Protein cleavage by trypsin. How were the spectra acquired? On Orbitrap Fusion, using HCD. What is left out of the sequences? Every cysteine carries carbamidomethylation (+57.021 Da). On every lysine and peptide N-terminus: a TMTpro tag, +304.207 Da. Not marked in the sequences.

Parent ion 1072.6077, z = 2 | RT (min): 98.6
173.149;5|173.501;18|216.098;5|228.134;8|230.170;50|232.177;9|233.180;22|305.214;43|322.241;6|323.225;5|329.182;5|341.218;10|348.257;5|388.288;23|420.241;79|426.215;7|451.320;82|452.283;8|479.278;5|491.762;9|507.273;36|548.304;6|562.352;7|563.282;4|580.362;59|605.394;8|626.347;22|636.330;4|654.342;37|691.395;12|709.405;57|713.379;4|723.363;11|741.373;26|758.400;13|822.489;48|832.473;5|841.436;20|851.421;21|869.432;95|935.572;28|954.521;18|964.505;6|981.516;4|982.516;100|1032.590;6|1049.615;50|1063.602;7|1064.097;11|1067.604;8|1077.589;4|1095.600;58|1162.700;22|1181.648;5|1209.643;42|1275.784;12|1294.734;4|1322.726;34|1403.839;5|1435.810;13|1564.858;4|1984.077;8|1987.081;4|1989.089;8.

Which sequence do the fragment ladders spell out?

The precursor at m/z 1072.6077 with charge 2+ has a neutral mass of 2143.201 Da.

Reading the y ions from the C-terminus, with water plus a proton (19.018) as the start:
y1 451.320: +432.302 = K(+304.21)
y2 580.362: +129.042 = E
y3 709.405: +129.043 = E
y4 822.489: +113.084 = L/I
y5 935.572: +113.083 = L/I
y6 1049.615: +114.043 = N
y7 1162.700: +113.085 = L/I
y8 1275.784: +113.084 = L/I
y9 1403.839: +128.055 = Q
From the end of the y ladder to the whole peptide (MH+): 740.37 = an unresolved gap

The b ladder begins at 1.007 (a proton) and is read from the N-terminus:
b1 420.241: +419.234 = D with the terminal +304.21
b2 507.273: +87.032 = S
b3 654.342: +147.069 = F
b4 741.373: +87.031 = S
b5 869.432: +128.059 = Q
b6 982.516: +113.084 = L/I
b7 1095.600: +113.084 = L/I
b8 1209.643: +114.043 = N
b9 1322.726: +113.083 = L/I
b10 1435.810: +113.084 = L/I
b11 1564.858: +129.048 = E
Between the last b ion and the whole peptide (MH+ - H2O): 561.34 = possibly E + K(+304.21)

Peptide: DSFSQLINLLEEK | calculated mass: 2143.202 Da. The mass differences alone cannot distinguish L from I.

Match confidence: 99%
Matched peaks: 451.320 = y1, 580.362 = y2, 709.405 = y3, 822.489 = y4, 935.572 = y5, 1049.615 = y6, 1162.700 = y7, 1275.784 = y8, 1403.839 = y9, 420.241 = b1, 507.273 = b2, 654.342 = b3, 741.373 = b4, 869.432 = b5, 982.516 = b6, 1095.600 = b7, 1209.643 = b8, 1322.726 = b9, 1435.810 = b10, 1564.858 = b11, 562.352 = y2-H2O, 691.395 = y3-H2O, 1032.590 = y6-NH3, 636.330 = b3-H2O, 723.363 = b4-H2O, 851.421 = b5-H2O, 964.505 = b6-H2O, 1077.589 = b7-H2O, 479.278 = a2, 626.347 = a3, 713.379 = a4, 841.436 = a5, 954.521 = a6, 1067.604 = a7, 1181.648 = a8, 1294.734 = a9, 1063.602 = precursor-H2O^2, 1064.097 = precursor-NH3^2, 216.098 = internal-SQ, 228.134 = internal-IN, 329.182 = internal-SQL, 341.218 = internal-LIN, 305.214 = cleaved tag